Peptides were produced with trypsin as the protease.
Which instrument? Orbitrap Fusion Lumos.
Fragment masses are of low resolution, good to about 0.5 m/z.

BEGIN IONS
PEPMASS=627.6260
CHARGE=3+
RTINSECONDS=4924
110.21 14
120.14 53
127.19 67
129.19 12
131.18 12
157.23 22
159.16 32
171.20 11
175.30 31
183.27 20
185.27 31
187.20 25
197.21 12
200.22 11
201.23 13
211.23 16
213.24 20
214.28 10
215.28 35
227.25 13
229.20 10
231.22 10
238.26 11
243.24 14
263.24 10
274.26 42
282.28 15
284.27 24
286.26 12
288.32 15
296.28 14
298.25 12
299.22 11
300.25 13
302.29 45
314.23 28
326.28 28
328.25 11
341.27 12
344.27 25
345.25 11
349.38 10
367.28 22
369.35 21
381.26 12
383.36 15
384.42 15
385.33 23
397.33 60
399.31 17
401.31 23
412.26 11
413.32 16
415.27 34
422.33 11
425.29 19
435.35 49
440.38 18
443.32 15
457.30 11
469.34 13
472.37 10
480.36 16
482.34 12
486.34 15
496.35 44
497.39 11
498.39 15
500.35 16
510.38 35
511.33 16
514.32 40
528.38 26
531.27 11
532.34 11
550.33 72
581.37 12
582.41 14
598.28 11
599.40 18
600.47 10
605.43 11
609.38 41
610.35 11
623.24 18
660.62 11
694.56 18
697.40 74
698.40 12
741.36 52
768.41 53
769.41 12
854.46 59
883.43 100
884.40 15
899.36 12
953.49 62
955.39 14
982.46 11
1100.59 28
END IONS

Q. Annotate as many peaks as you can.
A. y1 +R (175.30); y2 +I (288.32); y3 +F (435.35); y4 +D (550.33); y5 +F (697.40); y5^2 (349.38); y6 +A (768.41); y7 +D (883.43); y8 +V (982.46); b2 +GT (159.16); b5 +PLA (440.38); b9 (899.36); a4 (341.27); a5 (412.26); imm(F) (120.14); y5 isotope (698.40); y6 isotope (769.41); y7 isotope (884.40)

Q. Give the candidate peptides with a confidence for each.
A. GTPLADNDDVDAFDFIR
Confidence in the match: 99%
Competing matches: none in contention

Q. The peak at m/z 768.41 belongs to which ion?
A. The m/z 768.41 peak is y6, meaning the last 6 residues (AFDFIR), charge 1+.

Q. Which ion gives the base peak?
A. The peak at m/z 883.43 is y7: the last 7 residues (DAFDFIR), charge 1+.